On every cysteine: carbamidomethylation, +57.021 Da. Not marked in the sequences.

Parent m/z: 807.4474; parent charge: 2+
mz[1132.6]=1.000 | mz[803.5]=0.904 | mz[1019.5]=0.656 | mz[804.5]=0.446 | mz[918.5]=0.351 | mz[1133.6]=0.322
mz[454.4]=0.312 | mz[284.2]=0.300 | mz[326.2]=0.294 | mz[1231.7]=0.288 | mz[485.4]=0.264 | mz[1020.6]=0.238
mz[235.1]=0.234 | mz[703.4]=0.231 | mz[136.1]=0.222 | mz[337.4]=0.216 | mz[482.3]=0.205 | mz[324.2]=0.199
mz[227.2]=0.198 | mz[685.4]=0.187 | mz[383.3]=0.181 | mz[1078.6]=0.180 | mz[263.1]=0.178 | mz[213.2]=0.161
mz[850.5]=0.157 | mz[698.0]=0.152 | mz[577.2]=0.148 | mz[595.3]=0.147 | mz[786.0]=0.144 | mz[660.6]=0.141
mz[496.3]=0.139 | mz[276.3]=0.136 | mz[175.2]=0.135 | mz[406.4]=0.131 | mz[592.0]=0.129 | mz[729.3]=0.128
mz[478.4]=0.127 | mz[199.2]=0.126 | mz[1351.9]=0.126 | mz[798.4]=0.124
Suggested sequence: VGPEVITDPAFLVTR (0.99)
Mods: none
Chemical formula: C74H120N18O22
Theoretical neutral mass: 1612.8825 Da
Error: -1.4 ppm
Matched intensity: 56%
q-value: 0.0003
Species: Danio rerio
Measured neutral mass: 1612.880 Da
Ion assignments: y10 = 1132.6, y7 = 803.5, y9 = 1019.5, y7 isotope = 804.5, y8 = 918.5, y10 isotope = 1133.6, a5 = 454.4, y11 = 1231.7, y9 isotope = 1020.6, b5 = 482.3, b4 = 383.3, b6-H2O = 577.2, b6 = 595.3, y2 = 276.3, y1 = 175.2, p-H2O++ = 798.4

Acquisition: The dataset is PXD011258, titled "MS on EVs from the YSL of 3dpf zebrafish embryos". The analysed material came from Danio rerio. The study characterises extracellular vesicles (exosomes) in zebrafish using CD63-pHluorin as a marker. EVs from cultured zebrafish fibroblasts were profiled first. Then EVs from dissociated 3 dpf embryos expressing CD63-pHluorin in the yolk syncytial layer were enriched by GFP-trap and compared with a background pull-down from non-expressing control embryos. Sample conditions: material: extracellular vesicles. Proteins were cut into peptides with trypsin. Instrument: LTQ Orbitrap (fragmentation by HCD). The fragment scans are low resolution (about ±0.5 m/z).